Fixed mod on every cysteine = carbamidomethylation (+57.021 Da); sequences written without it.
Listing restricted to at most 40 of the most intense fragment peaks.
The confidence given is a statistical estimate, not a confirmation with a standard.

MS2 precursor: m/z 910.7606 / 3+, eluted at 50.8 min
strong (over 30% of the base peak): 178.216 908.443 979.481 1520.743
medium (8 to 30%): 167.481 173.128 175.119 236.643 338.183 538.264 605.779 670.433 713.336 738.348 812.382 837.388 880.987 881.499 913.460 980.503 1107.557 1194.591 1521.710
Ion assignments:
| m/z | ion |
|---|---|
| 175.119 | y1 +R |
| 538.264 | y4 +SFE |
| 738.348 | y6 +AE |
| 908.443 | y8 +AV |
| 979.481 | y9 +A |
| 1107.557 | y10 +Q |
| 1194.591 | y11 +S |
| 1520.743 | y14 +PTQ |
| 338.183 | b3 +TVH |
| 913.460 | b8 |
| 605.779 | b10^2+ +HC |
| 812.382 | b14^2+ |
| 173.128 | a2 |
Proposed sequence: TVHQNSVFHCPTQSQAAVAESFER
Confidence: 90%
Monoisotopic mass: 2729.2616 Da
Precursor mass error: -0.6 ppm
Intensity explained: 55%
Cleavages seen: 10 of 23
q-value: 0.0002
From protein: Kynurenine--oxoglutarate transaminase 1 (KYAT1, Q16773)
Position in protein: 271-294
Stretches of unproven order: T1-H3, Q4-F8, H9-C10, P11-Q13, A17-V18, A19-E20, S21-E23

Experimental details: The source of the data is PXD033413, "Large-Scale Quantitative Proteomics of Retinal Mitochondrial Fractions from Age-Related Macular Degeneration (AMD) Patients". The sample analysed here came from Homo sapiens. The sample: material: retinal pigment epithelium, organelle-enriched fraction; clinical group: no AMD (Minnesota Grading System stage 1). The protease here was trypsin. Run on Orbitrap Fusion Lumos.